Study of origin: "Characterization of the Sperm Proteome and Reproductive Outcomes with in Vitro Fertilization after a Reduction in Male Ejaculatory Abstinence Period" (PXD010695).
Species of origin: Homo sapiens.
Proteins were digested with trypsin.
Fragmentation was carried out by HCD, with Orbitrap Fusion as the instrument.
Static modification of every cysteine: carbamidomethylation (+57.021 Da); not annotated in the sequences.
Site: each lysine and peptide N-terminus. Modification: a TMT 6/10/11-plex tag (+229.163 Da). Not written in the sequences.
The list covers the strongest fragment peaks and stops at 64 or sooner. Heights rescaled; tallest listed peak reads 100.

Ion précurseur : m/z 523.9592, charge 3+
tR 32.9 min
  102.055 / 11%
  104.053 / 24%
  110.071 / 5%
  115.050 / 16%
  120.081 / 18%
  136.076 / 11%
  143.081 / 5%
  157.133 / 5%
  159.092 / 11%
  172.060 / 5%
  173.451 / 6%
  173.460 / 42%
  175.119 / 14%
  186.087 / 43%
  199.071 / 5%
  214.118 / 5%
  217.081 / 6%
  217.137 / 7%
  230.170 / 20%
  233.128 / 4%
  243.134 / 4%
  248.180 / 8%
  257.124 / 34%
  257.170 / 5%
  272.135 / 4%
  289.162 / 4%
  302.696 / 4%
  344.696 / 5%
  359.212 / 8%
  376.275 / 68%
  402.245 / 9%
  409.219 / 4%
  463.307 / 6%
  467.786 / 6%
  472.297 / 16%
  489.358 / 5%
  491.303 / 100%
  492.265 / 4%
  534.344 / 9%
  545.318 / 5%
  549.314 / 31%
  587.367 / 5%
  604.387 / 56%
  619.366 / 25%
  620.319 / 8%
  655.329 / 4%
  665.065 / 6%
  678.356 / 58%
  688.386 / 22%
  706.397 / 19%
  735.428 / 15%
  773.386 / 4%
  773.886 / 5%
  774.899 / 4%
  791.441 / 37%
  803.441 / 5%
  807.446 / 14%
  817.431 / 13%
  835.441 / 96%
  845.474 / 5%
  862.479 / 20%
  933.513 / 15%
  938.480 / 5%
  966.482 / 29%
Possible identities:
1. ELFSEMLDK: firm, 99%
Modifications: only the fixed ones
Chemical formula: C65[13C]8H118N12[15N]2O21S
Error: +2.0 ppm
Share of listed intensity explained: 54%
Bond coverage: 8 of 8
Fragment matches: y2 (491.303), b5 (835.441), y1 (376.275), y3 (604.387), b6 (966.482), b3 (619.366), imm(M) (104.053), b4-H2O (688.386), cleaved tag (230.170), b4 (706.397), imm(F) (120.081), b2 (472.297), y4 (735.428), a5 (807.446), b5-H2O (817.431), imm(E) (102.055), b1 (359.212), internal-SE (217.081), internal-SE-H2O (199.071), a6 (938.480), y3++ (302.696)